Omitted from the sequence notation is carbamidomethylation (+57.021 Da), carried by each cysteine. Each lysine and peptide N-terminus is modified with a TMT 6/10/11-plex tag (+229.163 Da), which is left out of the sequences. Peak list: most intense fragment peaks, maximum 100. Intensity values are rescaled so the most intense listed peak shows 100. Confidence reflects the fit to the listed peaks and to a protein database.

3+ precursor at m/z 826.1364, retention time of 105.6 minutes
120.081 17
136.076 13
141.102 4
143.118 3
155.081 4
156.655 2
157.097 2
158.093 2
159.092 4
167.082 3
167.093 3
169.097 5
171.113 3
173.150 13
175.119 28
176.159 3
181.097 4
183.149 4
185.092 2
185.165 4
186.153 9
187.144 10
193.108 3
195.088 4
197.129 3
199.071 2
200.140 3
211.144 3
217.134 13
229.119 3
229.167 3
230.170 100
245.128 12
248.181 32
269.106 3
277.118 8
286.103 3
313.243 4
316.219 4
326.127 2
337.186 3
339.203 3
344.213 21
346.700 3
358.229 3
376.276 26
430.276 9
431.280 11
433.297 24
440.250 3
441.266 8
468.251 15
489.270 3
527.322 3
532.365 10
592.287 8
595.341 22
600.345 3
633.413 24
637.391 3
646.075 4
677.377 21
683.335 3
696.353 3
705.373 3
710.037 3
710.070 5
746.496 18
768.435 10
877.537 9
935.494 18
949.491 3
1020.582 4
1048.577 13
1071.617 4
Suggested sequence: NPPGPWGLPFIGHMLTVGK [secure]
Modifications: only the fixed ones
Chemical formula: C112[13C]8H184N26[15N]2O26S
Mass error: +0.3 ppm
Bond coverage: 12 of 18
Protein match: Cytochrome P450 1A2 (Cyp1a2, P00186)
Position in protein: 40-58
Neutral mass: 2475.387 Da
Stretches of unproven order: P3-G4, P5-G7, P9-I11, G12-H13
Marked peaks: {"376.276": "y1", "433.297": "y2", "532.365": "y3", "633.413": "y4", "746.496": "y5", "877.537": "y6", "1071.617": "y8", "344.213": "b1", "441.266": "b2", "595.341": "b4", "935.494": "b7", "1048.577": "b8", "316.219": "a1", "1020.582": "a8", "326.127": "int(GHM)", "592.287": "int(PPGPWG)", "683.335": "int(PFIGHM)", "120.081": "F immonium", "159.092": "W immonium", "230.170": "tag ion"}

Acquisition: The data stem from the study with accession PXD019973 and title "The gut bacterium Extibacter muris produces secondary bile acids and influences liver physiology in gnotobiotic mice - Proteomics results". The origin of the sample is Mus musculus. Proteolytic enzyme: trypsin. Spectra were acquired on Q Exactive HF.